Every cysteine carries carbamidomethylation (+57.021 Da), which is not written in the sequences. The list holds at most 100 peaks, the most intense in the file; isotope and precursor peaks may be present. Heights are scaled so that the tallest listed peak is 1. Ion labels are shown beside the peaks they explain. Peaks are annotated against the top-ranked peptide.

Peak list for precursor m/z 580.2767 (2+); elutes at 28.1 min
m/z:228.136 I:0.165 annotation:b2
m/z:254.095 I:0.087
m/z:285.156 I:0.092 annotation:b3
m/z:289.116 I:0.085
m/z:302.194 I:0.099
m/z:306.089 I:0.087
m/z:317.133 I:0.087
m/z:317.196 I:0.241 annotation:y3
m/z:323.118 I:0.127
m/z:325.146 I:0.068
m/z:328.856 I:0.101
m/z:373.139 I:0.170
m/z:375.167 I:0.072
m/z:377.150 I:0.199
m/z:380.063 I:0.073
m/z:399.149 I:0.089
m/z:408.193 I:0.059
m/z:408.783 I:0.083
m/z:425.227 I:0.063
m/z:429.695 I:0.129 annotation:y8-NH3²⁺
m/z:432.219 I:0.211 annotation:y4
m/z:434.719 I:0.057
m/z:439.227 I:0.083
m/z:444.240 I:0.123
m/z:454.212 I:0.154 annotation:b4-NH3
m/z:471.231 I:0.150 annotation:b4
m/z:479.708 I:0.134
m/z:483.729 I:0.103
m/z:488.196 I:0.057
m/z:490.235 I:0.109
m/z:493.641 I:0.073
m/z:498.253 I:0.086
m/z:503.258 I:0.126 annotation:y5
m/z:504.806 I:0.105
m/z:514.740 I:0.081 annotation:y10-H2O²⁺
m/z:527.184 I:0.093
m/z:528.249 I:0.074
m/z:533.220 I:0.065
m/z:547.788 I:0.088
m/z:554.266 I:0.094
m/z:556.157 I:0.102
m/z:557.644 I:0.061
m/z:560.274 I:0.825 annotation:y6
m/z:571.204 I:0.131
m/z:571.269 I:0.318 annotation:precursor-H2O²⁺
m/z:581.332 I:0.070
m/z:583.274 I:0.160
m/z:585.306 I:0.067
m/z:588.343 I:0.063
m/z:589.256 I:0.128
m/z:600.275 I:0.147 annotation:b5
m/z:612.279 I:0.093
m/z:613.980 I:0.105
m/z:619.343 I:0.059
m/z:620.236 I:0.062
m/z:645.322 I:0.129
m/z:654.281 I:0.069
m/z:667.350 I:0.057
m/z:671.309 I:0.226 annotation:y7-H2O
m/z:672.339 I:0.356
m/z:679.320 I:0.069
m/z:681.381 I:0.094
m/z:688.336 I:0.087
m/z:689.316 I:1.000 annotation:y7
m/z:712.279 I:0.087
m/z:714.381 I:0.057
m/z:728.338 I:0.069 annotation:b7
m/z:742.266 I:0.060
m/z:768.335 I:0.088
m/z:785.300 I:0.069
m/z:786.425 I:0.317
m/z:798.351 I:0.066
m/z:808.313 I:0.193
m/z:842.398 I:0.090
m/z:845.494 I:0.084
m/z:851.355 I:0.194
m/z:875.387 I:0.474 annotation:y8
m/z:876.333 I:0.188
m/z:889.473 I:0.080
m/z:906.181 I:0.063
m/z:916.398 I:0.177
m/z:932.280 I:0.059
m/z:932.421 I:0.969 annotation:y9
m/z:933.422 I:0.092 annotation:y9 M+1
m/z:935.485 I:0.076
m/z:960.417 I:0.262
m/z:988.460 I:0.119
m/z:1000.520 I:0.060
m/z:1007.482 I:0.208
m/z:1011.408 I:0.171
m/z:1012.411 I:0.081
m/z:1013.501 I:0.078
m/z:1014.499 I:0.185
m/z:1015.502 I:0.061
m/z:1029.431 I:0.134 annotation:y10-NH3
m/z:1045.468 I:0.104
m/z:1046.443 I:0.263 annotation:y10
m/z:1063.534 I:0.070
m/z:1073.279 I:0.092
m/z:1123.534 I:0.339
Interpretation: LNGWEGADAAR
Confidence: secure
Mods: none
Molecular formula: C49H74N16O17
Backbone bonds with an ion: 8 of 10
Precursor neutral mass: 1158.539 Da
Residues the ladder does not order: A9-R11

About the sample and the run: Proteins were digested with trypsin. The instrument was timsTOF Pro.